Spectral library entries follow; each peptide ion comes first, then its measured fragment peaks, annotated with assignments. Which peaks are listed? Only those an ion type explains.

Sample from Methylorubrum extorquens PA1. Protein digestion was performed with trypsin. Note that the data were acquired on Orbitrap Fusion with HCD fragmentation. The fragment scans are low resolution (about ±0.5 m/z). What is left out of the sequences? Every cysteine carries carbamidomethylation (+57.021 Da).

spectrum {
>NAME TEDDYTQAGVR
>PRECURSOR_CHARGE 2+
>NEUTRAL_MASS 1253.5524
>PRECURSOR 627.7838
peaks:
136.12 , 11 (Imm-Y)
175.10 , 14 (y1+)
203.13 , 100 (a2+)
213.07 , 6 (b2-H2O+)
231.03 , 88 (b2+)
274.09 , 5 (y2+)
328.10 , 7 (b3-H2O+)
331.22 , 19 (y3+)
346.13 , 14 (b3+)
402.29 , 33 (y4+)
443.20 , 4 (b4-H2O+)
461.12 , 12 (b4+)
530.35 , 33 (y5+)
531.30 , 8 (y5+ M+1)
596.29 , 7 (a5+)
619.01 , 11 (precursor-H2O++)
631.40 , 83 (y6+)
632.41 , 15 (y6+ M+1)
794.47 , 41 (y7+)
795.49 , 14 (y7+ M+1)
909.55 , 22 (y8+)
910.43 , 9 (y8+ M+1)
1006.58 , 7 (y9-H2O+)
1024.52 , 91 (y9+)
1025.43 , 34 (y9+ M+1)
}
Chance of being right: 99%